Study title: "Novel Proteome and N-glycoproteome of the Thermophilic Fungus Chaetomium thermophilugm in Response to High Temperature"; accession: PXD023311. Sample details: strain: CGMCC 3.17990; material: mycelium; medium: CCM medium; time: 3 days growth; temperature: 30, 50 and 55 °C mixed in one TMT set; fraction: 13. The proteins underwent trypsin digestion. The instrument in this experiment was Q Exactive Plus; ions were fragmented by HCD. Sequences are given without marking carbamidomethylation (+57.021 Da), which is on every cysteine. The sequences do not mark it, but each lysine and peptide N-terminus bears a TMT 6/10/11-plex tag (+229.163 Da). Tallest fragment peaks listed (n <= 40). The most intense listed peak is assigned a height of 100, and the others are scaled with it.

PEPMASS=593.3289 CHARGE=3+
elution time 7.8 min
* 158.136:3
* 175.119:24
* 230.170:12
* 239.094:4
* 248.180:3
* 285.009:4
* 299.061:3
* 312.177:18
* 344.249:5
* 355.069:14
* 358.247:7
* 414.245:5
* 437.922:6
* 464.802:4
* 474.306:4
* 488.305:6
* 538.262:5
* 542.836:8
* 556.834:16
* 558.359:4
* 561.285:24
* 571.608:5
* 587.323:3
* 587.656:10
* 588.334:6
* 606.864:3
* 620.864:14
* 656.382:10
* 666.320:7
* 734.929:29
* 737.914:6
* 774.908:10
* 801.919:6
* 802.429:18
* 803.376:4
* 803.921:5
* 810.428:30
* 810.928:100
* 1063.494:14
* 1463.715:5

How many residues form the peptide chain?
The peptide is 11 residues long.

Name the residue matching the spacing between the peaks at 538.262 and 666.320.
Gap of 128.058 observed, consistent with residue mass 128.059 for glutamine (Q).

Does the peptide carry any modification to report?
None to report.

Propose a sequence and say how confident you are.
GAKPYHQAYER (confidence 0.99)

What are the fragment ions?
175.119: y1 | 230.170: whole tag | 358.247: b3++ | 488.305: b5++ | 538.262: y4 | 556.834: b6++ | 587.323: precursor-H2O+++ | 587.656: precursor-NH3+++ | 620.864: b7++ | 656.382: b8++ | 666.320: y5 | 737.914: b9++ | 802.429: b10++ | 803.376: y6 | 1063.494: y8

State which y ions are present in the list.
y1, y4, y5, y6 and y8.

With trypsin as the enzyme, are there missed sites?
The peptide contains none.

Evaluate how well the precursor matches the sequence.
Theoretical m/z 593.3298; mass error -1.6 ppm.

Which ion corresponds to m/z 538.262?
Assignment for m/z 538.262: y4, i.e. the last 4 residues (AYER), charge 1+.